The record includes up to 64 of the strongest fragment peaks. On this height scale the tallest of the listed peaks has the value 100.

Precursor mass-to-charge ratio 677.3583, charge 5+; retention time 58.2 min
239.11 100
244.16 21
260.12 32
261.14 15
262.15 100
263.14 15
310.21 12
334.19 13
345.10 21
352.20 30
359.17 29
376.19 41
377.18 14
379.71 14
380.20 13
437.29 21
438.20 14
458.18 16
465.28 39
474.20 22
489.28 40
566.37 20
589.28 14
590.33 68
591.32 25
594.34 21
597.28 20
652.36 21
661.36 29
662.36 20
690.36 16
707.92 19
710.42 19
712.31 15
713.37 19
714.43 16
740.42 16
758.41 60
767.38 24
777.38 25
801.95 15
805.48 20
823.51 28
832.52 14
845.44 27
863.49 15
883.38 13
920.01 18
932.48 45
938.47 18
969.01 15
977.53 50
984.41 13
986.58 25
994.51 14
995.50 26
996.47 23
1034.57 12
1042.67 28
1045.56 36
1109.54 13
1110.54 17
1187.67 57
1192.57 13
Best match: IITHPNFNGNTLDND[Carbamidomethyl]IM[Oxidation]LIKLSSPATLNSR [15%]; else IITHPNFNGNTLD[Carbamidomethyl]NDIM[Oxidation]LIKLSSPATLNSR [15%]; else IITHPNFNGNTLDNDIM[Oxidation]LIK[Carbamidomethyl]LSSPATLNSR [5%]; else anything else [65%]
Fragment matches (best match): 262.15 y2; 590.33 y5; 758.41 y7; 932.48 y9; 376.19 y3; 489.28 y4; 465.28 b4; 1045.56 y10; 352.20 int ITH; 359.17 y3-NH3; 661.36 y6; 845.44 y8; 767.38 b14-H2O++; 437.29 a4; 379.71 y7++; 994.51 b9; 334.19 int ITH-H2O; 1192.57 b11-NH3; 310.21 b3-H2O

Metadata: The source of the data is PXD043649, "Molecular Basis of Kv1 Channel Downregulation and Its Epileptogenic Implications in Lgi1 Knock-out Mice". Sample species: Mus musculus. Sample details: extract: anti-Kv1.2 immunoprecipitate (CHAPS-solubilised). Protein digestion was performed with trypsin. Data acquired on Q Exactive.